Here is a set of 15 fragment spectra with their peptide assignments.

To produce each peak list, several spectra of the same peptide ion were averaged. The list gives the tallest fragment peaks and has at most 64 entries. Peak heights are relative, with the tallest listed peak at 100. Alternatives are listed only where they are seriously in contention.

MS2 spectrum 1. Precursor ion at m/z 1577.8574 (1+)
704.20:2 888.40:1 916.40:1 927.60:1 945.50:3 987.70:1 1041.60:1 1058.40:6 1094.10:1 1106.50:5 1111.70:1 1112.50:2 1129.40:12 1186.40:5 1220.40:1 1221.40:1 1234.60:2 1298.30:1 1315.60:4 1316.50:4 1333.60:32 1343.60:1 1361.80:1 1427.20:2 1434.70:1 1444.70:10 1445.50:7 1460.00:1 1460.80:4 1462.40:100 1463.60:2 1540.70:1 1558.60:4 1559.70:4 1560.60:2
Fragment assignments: 1058.40 is b9, 1129.40 is b10, 1333.60 is b12, 1462.40 is b13, 1315.60 is b12-H2O, 1444.70 is b13-H2O, 1316.50 is b12-H2O isotope, 1445.50 is b13-H2O isotope, 1463.60 is b13 isotope
Shortlist:
#1 LKEIVTNFLAGFEP	0.99
Species: Rattus norvegicus

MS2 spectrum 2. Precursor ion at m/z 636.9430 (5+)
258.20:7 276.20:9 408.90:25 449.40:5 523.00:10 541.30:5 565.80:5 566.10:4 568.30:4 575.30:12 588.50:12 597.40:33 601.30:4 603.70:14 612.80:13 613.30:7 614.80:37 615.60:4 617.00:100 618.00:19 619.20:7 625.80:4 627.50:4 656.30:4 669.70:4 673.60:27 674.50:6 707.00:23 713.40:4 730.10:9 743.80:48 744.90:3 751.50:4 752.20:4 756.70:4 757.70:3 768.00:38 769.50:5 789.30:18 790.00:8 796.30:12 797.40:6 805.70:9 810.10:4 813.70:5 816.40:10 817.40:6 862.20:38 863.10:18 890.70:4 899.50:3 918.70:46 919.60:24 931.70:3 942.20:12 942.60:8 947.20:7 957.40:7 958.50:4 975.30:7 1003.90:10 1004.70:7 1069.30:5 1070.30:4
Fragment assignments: 276.20 is y2, 816.40 is y7, 408.90 is y7++, 523.00 is y9++, 588.50 is y10++, 617.00 is y11++, 673.60 is y12++, 730.10 is y13++, 942.20 is y25+++, 568.30 is b5, 805.70 is b14++, 862.20 is b15++, 575.30 is b15+++, 918.70 is b16++, 612.80 is b16+++, 975.30 is b17++, 1003.90 is b18++, 1069.30 is b19++, 789.30 is b21+++, 258.20 is y2-H2O, 796.30 is b7 or b14-H2O++, 817.40 is y7 isotope
Shortlist:
#1 LPFPIIDDKDRDLAILLGMLDPAEKDEK	0.99
Species: Rattus norvegicus

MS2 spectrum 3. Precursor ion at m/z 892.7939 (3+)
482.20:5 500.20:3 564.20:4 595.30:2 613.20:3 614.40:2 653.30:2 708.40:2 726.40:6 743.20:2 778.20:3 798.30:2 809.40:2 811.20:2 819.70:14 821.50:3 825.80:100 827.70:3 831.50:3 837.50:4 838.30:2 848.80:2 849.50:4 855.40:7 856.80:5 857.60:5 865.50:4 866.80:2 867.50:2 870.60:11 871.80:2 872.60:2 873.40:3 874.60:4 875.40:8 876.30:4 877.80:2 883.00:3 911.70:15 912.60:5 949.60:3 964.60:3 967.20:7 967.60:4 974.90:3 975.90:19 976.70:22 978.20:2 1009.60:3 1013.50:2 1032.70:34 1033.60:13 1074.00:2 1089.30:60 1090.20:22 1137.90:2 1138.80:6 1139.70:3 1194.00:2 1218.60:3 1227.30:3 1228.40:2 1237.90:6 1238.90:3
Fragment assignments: 821.50 is y7, 949.60 is y8, 911.70 is y16++, 975.90 is y17++, 1032.70 is y18++, 1089.30 is y19++, 825.80 is y22+++, 726.40 is b7, 819.70 is y22-H2O+++, 837.50 is b8-H2O
Shortlist:
#1 MAPTVILEPAVGC[+57.0215]LC[+57.0215]DQPVHITVR	0.90

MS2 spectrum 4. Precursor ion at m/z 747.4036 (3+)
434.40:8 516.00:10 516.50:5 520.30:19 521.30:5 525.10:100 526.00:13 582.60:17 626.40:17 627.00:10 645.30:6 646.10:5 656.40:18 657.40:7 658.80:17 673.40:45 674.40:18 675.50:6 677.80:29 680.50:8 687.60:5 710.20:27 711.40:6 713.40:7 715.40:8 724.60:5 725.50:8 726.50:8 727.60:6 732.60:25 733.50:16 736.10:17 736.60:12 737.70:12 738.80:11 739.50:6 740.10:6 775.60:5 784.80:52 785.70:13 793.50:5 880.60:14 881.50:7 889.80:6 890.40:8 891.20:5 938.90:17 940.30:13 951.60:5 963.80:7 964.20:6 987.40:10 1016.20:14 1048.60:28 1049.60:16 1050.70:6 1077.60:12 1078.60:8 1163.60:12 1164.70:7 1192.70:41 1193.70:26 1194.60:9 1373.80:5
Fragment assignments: 680.50 is y5, 793.50 is y6, 880.60 is y7, 951.60 is y8, 1048.60 is y9, 525.10 is y9++, 1163.60 is y10, 582.60 is y10++, 1373.80 is y12, 687.60 is y12++, 736.10 is y13++, 784.80 is y14++, 890.40 is y16++, 938.90 is y17++, 626.40 is y17+++, 987.40 is y18++, 673.40 is b7, 1077.60 is b11, 1192.70 is b12, 724.60 is b15++, 656.40 is b7-NH3, 715.40 is b15-H2O++, 434.40 is b9++ or a5, 657.40 is b7-NH3 isotope, 674.40 is b7 isotope, 881.50 is y7 isotope, 1049.60 is y9 isotope, 1078.60 is b11 isotope, 1164.70 is y10 isotope, 1193.70 is b12 isotope
Shortlist:
#1 LPGPPPNPPPIDPASLEEFKK	0.99
Species: Rattus norvegicus

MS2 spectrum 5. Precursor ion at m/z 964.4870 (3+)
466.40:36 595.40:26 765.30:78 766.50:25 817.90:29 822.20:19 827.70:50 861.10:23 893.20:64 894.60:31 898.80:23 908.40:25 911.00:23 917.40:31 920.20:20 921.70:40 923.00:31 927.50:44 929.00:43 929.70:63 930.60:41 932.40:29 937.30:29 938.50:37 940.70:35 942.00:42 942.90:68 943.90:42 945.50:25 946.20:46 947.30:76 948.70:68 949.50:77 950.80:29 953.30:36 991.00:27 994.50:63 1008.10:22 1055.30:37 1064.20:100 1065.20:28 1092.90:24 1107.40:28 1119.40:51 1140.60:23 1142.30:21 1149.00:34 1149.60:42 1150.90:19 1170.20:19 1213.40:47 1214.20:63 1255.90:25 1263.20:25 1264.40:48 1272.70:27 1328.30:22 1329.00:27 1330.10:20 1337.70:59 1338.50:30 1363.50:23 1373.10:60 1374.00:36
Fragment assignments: 466.40 is y4, 595.40 is y5, 765.30 is y7, 994.50 is y9, 1107.40 is y10, 894.60 is b8, 827.70 is b15++, 949.50 is b17++, 1064.20 is b19++, 1092.90 is b20++, 1149.00 is b21++, 1213.40 is b22++, 1264.40 is b23++, 1337.70 is b24++, 1373.10 is b25++, 893.20 is y8 or b16++
Shortlist:
#1 LGVTC[+57.0215]IHIQDGMSLQMLTQGLETFAK	0.90

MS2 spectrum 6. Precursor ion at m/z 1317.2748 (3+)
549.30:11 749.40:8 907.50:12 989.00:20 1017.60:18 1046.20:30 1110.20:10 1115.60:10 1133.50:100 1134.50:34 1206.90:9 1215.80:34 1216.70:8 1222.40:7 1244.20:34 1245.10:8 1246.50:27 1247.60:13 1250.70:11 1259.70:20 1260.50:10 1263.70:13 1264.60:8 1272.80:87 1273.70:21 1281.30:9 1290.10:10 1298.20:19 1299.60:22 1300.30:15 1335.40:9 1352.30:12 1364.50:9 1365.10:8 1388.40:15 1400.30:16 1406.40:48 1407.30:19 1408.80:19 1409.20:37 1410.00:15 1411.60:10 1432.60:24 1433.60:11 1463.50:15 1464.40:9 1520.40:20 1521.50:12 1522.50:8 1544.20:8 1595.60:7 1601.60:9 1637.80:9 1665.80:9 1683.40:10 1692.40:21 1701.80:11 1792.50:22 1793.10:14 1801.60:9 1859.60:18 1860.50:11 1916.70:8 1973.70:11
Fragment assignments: 549.30 is y5, 749.40 is y7, 907.50 is y9, 1133.50 is y11, 1246.50 is y12, 1432.60 is y14, 1595.60 is y15, 989.00 is y20++, 1017.60 is y21++, 1046.20 is y22++, 1110.20 is y24++, 1215.80 is y27++, 1244.20 is y28++, 1272.80 is y29++, 1364.50 is y31++, 1544.20 is y34++, 1665.80 is y37++, 1222.40 is b11, 1335.40 is b12, 1406.40 is b13, 1463.50 is b14, 1520.40 is b15, 1859.60 is b20, 1916.70 is b21, 1973.70 is b22, 1259.70 is b28++, 1352.30 is b30++, 1409.20 is b31++, 1601.60 is b35++, 1801.60 is b39++, 1263.70 is y29-H2O++, 1388.40 is b13-H2O, 1250.70 is b28-H2O++, 1692.40 is b37-H2O++, 1134.50 is y11 isotope, 1247.60 is y12 isotope, 1407.30 is b13 isotope, 1433.60 is y14 isotope, 1464.40 is b14 isotope, 1521.50 is b15 isotope, 1860.50 is b20 isotope
Shortlist:
#1 LIDDYGGEDDELAGGPGGGAGGPGGGLYGELPEGTSITVDSK	0.90
Species: Rattus norvegicus

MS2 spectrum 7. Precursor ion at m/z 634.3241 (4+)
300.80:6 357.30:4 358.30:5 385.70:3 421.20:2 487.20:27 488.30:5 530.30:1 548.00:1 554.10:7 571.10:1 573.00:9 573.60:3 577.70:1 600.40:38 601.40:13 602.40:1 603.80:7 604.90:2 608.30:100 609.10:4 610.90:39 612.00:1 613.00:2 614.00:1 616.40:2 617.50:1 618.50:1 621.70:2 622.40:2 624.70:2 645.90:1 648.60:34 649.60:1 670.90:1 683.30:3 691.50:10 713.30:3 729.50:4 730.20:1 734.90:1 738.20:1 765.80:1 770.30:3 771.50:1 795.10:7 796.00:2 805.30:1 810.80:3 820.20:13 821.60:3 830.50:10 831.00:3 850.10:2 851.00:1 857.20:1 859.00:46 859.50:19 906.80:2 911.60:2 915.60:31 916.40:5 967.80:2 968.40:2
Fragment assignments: 691.50 is y12++, 810.80 is y14++, 911.60 is y16++, 608.30 is y16+++, 487.20 is b4, 600.40 is b5, 300.80 is b5++, 713.30 is b6, 357.30 is b6++, 915.60 is b8, 859.00 is y15-H2O++, 488.30 is b4 isotope, 601.40 is b5 isotope, 916.40 is b8 isotope
Shortlist:
#1 HHPDLLSDTHLHLGKELETEGR	0.90
Species: Rattus norvegicus

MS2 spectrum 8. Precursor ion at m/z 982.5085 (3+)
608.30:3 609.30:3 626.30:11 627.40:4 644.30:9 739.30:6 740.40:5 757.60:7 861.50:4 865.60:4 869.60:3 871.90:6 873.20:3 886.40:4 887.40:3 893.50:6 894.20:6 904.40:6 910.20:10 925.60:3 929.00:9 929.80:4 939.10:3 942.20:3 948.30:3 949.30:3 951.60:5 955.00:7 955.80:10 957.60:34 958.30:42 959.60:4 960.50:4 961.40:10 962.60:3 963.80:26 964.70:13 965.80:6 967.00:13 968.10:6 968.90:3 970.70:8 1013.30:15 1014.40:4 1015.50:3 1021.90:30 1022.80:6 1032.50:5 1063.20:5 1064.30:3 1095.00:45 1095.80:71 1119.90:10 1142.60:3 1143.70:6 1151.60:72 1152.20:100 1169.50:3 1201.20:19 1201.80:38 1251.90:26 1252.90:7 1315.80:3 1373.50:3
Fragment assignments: 893.50 is y17++, 929.00 is y18++, 957.60 is y19++, 1021.90 is y20++, 1095.00 is y21++, 1151.60 is y22++, 1201.20 is y23++, 1251.90 is y24++, 1315.80 is y25++, 644.30 is b6, 757.60 is b7, 904.40 is b8, 1032.50 is b9, 626.30 is b6-H2O, 627.40 is b6-H2O isotope
Shortlist:
#1 LSDQTVLFQGAGEAALGIAHLIVM[+15.9949]AM[+15.9949]EK	0.90
Species: Rattus norvegicus

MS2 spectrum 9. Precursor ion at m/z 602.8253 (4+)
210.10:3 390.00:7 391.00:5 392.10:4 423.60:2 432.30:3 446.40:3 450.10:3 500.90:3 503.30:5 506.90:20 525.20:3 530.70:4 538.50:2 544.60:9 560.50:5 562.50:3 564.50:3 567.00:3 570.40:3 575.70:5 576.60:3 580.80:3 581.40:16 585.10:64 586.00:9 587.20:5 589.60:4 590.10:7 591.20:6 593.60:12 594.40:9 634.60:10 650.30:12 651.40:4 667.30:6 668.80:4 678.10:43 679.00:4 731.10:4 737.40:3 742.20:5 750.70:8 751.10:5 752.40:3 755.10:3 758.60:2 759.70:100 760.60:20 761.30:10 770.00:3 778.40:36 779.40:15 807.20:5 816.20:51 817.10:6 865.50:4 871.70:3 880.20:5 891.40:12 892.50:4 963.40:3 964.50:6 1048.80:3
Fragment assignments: 585.10 is y10++, 634.60 is y11++, 678.10 is y12++, 759.70 is y13++, 506.90 is y13+++, 816.20 is y14++, 544.60 is y14+++, 880.20 is y15++, 503.30 is b5, 650.30 is b6, 778.40 is b7, 891.40 is b8, 761.30 is b7-NH3, 651.40 is b6 isotope, 779.40 is b7 isotope, 892.50 is b8 isotope
Shortlist:
#1 KALCSFQIYSVPWKGTHTLTK	0.99
Species: Rattus norvegicus

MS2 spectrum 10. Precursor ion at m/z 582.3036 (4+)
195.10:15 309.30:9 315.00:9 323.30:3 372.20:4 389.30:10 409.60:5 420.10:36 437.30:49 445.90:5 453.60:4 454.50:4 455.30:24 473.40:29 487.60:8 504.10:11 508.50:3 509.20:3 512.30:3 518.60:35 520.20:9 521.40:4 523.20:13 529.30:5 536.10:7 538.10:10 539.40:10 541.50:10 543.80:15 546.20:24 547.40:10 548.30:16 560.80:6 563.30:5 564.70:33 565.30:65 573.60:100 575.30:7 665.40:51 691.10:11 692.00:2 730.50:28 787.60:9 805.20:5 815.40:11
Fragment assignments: 437.30 is y12+++, 787.60 is y14++, 730.50 is y21+++, 389.30 is b4, 573.60 is b11++, 691.10 is b13++, 564.70 is b11-H2O++, 195.10 is b2 or b4++
Shortlist:
#1 HGHGIGHGHQKPHGLGHGHQLK	0.90
Species: Rattus norvegicus

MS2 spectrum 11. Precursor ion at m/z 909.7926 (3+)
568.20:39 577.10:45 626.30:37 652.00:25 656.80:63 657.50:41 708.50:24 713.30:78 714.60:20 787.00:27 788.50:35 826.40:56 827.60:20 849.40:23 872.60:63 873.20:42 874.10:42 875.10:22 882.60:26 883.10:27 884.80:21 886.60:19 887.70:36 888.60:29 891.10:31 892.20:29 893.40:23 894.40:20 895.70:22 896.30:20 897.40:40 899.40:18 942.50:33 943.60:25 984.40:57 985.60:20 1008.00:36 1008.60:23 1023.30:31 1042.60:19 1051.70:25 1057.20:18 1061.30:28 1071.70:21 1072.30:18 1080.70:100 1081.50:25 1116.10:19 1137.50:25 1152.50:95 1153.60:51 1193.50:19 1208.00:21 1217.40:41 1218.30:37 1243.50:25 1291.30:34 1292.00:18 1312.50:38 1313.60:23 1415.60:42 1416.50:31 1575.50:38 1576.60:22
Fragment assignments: 626.30 is y5, 713.30 is y6, 826.40 is y7, 897.40 is y8, 1152.50 is y11, 1312.50 is y12, 656.80 is y12++, 787.00 is y14++, 1023.30 is y19++, 1080.70 is y20++, 1193.50 is y22++, 568.20 is b5, 652.00 is b12++, 1415.60 is b13, 708.50 is b13++, 788.50 is b14++, 1008.00 is b19++, 1051.70 is b20++, 1217.40 is b23++, 1291.30 is b24++, 896.30 is b8-NH3, 942.50 is b18-H2O++, 1042.60 is b20-H2O++, 1116.10 is b21-H2O++, 872.60 is y16++ or b16++, 984.40 is y9 or b9, 1137.50 is b11-H2O or y21++, 827.60 is y7 isotope, 1153.60 is y11 isotope, 1313.60 is y12 isotope, 1416.50 is b13 isotope
Shortlist:
#1 IDILINC[+57.0215]AAGNFLC[+57.0215]PASALSFNAFK	0.99
Species: Rattus norvegicus

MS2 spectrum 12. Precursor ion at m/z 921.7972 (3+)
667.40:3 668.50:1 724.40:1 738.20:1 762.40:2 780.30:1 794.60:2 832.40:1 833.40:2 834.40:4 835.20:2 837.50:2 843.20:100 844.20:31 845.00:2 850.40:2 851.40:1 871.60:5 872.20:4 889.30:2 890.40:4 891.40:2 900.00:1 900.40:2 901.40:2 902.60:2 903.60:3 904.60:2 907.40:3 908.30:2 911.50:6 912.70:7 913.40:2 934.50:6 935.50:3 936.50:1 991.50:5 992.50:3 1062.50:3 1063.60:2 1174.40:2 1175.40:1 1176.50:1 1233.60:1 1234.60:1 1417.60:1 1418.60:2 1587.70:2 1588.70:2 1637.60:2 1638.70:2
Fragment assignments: 907.40 is b9, 843.20 is b17++, 889.30 is b9-H2O, 890.40 is b9-NH3, 891.40 is b9-NH3 isotope, 908.30 is b9 isotope
Shortlist:
#1 MDSEVSNGSGLGAEHITNLLVFGFLR	0.90
Species: Rattus norvegicus

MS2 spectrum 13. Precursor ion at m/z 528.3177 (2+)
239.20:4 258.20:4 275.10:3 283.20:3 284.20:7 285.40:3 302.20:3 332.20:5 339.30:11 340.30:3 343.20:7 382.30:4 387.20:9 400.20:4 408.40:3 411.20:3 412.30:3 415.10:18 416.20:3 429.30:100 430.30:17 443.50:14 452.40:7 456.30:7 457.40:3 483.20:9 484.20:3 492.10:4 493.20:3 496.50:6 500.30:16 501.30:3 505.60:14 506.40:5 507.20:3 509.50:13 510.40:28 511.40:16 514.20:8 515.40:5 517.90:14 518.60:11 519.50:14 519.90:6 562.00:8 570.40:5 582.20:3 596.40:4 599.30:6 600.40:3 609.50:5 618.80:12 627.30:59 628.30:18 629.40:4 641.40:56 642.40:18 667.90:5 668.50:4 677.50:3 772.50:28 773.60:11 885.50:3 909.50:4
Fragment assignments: 275.10 is y2, 332.20 is y3, 429.30 is y4, 641.40 is y6, 772.50 is y7, 885.50 is y8, 443.50 is y8++, 284.20 is b3, 415.10 is b4, 627.30 is b6, 909.50 is b9, 258.20 is y2-NH3, 411.20 is y4-H2O, 412.30 is y4-NH3, 510.40 is b5-H2O, 609.50 is b6-H2O, 387.20 is a4, 500.30 is a5, 519.50 is p-H2O++, 416.20 is b4 isotope, 430.30 is y4 isotope, 628.30 is b6 isotope, 642.40 is y6 isotope, 773.60 is y7 isotope
Shortlist:
#1 LGLMLVPGQK	0.99

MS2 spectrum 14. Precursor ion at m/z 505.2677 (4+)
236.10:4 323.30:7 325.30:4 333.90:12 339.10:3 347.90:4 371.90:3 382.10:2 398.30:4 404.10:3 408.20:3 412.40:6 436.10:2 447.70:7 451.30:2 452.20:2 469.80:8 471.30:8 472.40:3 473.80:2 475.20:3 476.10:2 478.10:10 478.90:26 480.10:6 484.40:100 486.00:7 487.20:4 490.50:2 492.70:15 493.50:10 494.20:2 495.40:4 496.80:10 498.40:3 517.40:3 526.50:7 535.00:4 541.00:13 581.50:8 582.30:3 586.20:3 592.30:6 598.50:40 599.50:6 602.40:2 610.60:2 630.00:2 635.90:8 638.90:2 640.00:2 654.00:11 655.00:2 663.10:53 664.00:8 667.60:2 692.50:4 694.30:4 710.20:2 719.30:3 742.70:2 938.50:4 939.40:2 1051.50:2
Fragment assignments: 471.30 is y4, 484.40 is y9++, 541.00 is y10++, 598.50 is y11++, 663.10 is y12++, 635.90 is y17+++, 382.10 is b3, 694.30 is b6, 938.50 is b8, 469.80 is b8++, 1051.50 is b9, 526.50 is b9++, 654.00 is y12-H2O++, 472.40 is y4 isotope, 939.40 is b8 isotope
Shortlist:
#1 LMHQALEDLPQGVDPARK	0.99

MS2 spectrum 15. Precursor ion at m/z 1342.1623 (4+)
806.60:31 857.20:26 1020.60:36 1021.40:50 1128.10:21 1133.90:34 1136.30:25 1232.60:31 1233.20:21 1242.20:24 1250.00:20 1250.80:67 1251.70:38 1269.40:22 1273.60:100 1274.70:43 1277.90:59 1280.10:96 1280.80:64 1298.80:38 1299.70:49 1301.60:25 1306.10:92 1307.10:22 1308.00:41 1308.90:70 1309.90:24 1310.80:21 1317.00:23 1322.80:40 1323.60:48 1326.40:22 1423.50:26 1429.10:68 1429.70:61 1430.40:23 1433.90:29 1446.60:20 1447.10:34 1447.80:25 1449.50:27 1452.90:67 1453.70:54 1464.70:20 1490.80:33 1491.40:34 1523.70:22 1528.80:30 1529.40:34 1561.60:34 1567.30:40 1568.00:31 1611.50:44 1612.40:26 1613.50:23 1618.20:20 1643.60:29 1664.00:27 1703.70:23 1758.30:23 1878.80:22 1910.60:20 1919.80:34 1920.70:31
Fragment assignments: 1021.40 is y8, 1136.30 is y9, 1273.60 is y10, 1611.50 is y14, 806.60 is y14++, 1020.60 is y18++, 1250.80 is y22++, 1308.00 is y23++, 1464.70 is y26++, 1643.60 is y29++, 1133.90 is y30+++, 1758.30 is y31++, 1919.80 is y34++, 1280.10 is y34+++, 1322.80 is y35+++, 1452.90 is y39+++, 1567.30 is y42+++, 1433.90 is b25++, 1664.00 is b29++, 1910.60 is y34-H2O++, 1326.40 is b11-NH3 or y11-H2O, 1429.10 is y25++ or y38+++, 1528.80 is y27++ or b13, 1274.70 is y10 isotope, 1612.40 is y14 isotope
Shortlist:
#1 LYYNLDDIAYVGKPLIDIETEALKDSEEDVVETPAVAHDEHTHQEIK	0.90

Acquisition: Organism: Rattus norvegicus. Acquired with CID fragmentation. MS2 resolution: low (0.5 m/z tolerance).